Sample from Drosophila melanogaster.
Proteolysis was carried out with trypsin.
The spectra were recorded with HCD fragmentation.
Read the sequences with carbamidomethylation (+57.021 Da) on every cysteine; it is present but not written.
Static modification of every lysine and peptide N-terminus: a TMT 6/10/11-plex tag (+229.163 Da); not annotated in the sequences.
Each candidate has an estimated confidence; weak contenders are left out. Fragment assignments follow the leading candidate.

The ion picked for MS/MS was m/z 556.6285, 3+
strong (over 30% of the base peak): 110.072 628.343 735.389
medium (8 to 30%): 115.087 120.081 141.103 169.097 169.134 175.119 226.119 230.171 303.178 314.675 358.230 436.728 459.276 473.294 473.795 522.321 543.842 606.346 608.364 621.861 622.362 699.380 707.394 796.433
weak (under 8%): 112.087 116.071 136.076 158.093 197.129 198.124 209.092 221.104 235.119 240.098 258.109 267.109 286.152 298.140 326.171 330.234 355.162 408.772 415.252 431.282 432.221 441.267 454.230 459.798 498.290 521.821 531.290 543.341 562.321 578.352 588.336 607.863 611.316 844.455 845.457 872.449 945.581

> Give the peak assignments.
110.072 = imm(H), 112.087 = imm(R-17), 120.081 = imm(F), 141.103 = internal PA-28, 158.093 = y1-17, 169.097 = internal PA, 169.134 = internal PV-28, 175.119 = y1, 197.129 = internal PV, 230.171 = cleaved tag, 235.119 = internal HP, 240.098 = internal EQ-18, 258.109 = internal EQ, 267.109 = internal EH, 286.152 = y2-17, 303.178 = y2, 314.675 = y5^2, 326.171 = internal PVE, 330.234 = a1, 358.230 = b1, 431.282 = a2, 432.221 = y3, 436.728 = b5^2, 441.267 = b2-18, 454.230 = internal PVEQ, 459.276 = b2, 531.290 = y4, 578.352 = a3, 588.336 = b3-18, 606.346 = b3, 611.316 = y5-17, 628.343 = y5, 699.380 = y6, 707.394 = a4, 735.389 = b4, 796.433 = y7, 844.455 = a5, 845.457 = a5 isotope, 872.449 = b5

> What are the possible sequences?
QTFEHPAPVEQR
Assignment confidence: firm

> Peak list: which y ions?
y1, y2, y3, y4, y5, y6 and y7.

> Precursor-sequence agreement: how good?
A theoretical m/z of 556.6283 puts the error at +0.4 ppm.

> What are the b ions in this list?
b1, b2, b3, b4 and b5.